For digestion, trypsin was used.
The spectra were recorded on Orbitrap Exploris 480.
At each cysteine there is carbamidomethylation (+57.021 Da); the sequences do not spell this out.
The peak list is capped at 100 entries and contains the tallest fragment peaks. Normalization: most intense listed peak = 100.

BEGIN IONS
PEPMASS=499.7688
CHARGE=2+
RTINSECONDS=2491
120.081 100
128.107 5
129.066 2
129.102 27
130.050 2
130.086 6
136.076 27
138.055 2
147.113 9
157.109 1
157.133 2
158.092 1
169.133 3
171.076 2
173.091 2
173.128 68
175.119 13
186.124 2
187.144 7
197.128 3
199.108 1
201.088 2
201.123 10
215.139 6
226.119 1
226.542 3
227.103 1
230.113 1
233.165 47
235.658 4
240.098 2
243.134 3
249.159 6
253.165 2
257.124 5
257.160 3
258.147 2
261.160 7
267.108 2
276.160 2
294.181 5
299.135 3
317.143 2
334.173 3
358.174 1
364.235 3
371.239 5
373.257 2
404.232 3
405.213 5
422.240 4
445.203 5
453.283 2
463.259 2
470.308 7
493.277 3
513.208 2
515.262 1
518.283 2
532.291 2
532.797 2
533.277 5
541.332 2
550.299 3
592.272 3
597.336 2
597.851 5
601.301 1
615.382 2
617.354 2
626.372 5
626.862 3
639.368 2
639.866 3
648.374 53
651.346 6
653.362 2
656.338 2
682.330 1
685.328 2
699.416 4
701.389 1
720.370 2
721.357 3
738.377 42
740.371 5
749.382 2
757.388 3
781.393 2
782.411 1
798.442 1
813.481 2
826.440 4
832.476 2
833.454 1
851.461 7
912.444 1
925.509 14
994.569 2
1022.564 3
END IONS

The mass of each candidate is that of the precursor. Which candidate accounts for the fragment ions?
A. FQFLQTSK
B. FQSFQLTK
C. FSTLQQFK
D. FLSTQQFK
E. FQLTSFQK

The answer is D, FLSTQQFK. Totals of matched b and y ions: 3 for A, 2 for B, 5 for C, 8 for D and 3 for E.

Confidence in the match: 0.99
Peak identities: 147.113 is y1, 294.181 is y2, 422.240 is y3, 550.299 is y4, 651.346 is y5, 738.377 is y6, 851.461 is y7, 261.160 is b2, 129.102 is y1-H2O, 130.086 is y1-NH3, 405.213 is y3-NH3, 532.291 is y4-H2O, 720.370 is y6-H2O, 721.357 is y6-NH3, 833.454 is y7-H2O, 233.165 is a2, 299.135 is int STQ-H2O, 317.143 is int STQ, 358.174 is int TQQ, 445.203 is int STQQ, 120.081 is imm. F
Another precursor seems to contribute: SITLRPEGTAPVVR (3+, m/z 499.29): 175.119 is y1, 201.123 is b2, 373.257 is y3, 470.308 is y4, 699.416 is y7, 925.509 is y9